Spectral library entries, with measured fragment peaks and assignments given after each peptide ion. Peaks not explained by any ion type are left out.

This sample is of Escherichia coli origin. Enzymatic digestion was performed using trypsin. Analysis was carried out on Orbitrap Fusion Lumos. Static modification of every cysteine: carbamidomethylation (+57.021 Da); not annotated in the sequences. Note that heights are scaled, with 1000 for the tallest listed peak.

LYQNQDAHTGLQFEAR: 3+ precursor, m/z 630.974
249.160 1000 [a(2)]
799.374 771 [y(14)-NH3^2+]
921.479 732 [y(8)]
820.431 583 [y(7)]
1058.537 369 [y(9)]
743.856 368 [y(13)^2+]
246.156 338 [y(2)]
798.879 309 [y(14)-H2O^2+]
650.325 285 [y(5)]
175.119 277 [y(1)]
807.885 242 [y(14)^2+]
889.416 199 [y(15)^2+]
1129.573 195 [y(10)]
522.267 192 [y(4)]
277.155 171 [b(2)]
735.348 165 [y(13)-NH3^2+]
292.129 160 [internal YQ]
1244.599 152 [y(11)]
529.772 146 [y(9)^2+]
678.323 146 [y(12)-NH3^2+]
734.849 138 [y(13)-H2O^2+]
565.291 136 [y(10)^2+]
622.805 116 [y(11)^2+]
243.109 116 [internal QN]
520.768 109 [y(9)-H2O^2+]
Assignment confidence: near certain, 99%